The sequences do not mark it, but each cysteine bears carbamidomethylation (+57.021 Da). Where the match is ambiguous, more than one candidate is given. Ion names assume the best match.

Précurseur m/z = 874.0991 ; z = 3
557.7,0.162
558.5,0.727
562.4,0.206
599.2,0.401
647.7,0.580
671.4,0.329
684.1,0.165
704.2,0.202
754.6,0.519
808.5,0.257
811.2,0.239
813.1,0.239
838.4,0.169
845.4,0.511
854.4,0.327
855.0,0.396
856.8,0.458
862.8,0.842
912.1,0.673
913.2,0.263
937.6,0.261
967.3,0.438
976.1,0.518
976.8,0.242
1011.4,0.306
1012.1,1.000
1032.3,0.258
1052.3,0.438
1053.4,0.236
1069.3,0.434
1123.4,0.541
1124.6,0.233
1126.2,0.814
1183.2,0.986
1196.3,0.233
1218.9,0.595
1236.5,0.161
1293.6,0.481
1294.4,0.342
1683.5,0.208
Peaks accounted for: y6 at 558.5 | y7 at 671.4 | y8 at 808.5 | y9 at 937.6 | y10 at 1052.3 | y11 at 1123.4 | y11^2 at 562.4 | y12 at 1236.5 | y13 at 1293.6 | y13^2 at 647.7 | y14^2 at 704.2 | y15^2 at 754.6 | y16^2 at 811.2 | y17^2 at 854.4 | y18^2 at 912.1 | y19^2 at 976.1 | y20^2 at 1011.4 | y21^2 at 1069.3 | y22^2 at 1126.2 | y23^2 at 1183.2 | y24^2 at 1218.9 | y24^3 at 813.1 | b6 at 599.2 | b20^2 at 1032.3 | y25^3 or y17-H2O^2 at 845.4 | y10 isotope at 1053.4
Putative IDs:
1. SPANNDAQDSLTIGIADEHIGAVVGR (almost certain, 99%)
Modified residues: none
Elemental formula: C109H178N34O41
Calculated monoisotopic mass: 2619.2889 Da
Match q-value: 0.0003

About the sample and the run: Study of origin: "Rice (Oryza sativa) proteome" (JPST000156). The sample was taken from Oryza sativa. Conditions of this sample: material: undifferentiated cultured cells; extract: tryptic digest; fraction: IEF fraction 1. Proteins were proteolysed with trypsin. Which instrument? LTQ Orbitrap. Fragments were measured at unit resolution, so match them within 0.5 m/z.